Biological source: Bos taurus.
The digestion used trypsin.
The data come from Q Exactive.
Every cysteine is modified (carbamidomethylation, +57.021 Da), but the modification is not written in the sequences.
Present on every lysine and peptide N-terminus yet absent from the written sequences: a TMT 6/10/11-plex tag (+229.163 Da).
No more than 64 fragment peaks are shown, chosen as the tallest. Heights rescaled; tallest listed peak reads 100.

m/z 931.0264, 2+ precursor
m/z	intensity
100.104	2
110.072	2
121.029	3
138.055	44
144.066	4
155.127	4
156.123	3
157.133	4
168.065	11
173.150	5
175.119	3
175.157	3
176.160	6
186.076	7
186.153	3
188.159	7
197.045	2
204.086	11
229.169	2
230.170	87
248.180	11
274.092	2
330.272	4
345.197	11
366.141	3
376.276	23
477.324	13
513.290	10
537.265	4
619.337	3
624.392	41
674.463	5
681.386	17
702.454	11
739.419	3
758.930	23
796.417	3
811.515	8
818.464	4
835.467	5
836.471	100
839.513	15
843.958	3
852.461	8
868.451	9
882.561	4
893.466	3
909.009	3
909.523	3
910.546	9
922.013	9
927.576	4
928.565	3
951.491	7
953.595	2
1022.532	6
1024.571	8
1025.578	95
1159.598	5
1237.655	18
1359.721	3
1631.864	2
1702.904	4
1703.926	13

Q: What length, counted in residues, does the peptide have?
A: It has 10 residues.

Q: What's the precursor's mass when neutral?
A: 1860.038 Da. Working: subtract the proton mass 1.00728 from the m/z, then multiply by 2.

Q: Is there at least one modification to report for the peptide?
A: Negative.

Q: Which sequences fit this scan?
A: DKHADPDFTK
Est. probability: 99%
Close rivals: none in contention

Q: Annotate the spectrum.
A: y5 (836.471), b5 (1025.578), tag ion (230.170), y3 (624.392), y1 (376.276), y9^2 (758.930), b7 (1237.655), int KHAD (681.386), b3 (839.513), y2 (477.324), b2 (702.454), b1 (345.197), b5^2 (513.290), prec-H2O^2 (922.013), b4 (910.546), a3 (811.515), y6 (951.491), y7 (1022.532), y8 (1159.598), a2 (674.463), y5-H2O (818.464), a4 (882.561), b7^2 (619.337), y4 (739.419), imm. H (110.072)

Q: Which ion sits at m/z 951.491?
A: m/z 951.491 is identified as y6, representing the last 6 residues (DPDFTK), charge 1+.

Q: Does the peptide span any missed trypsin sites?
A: The count is 1, after K2.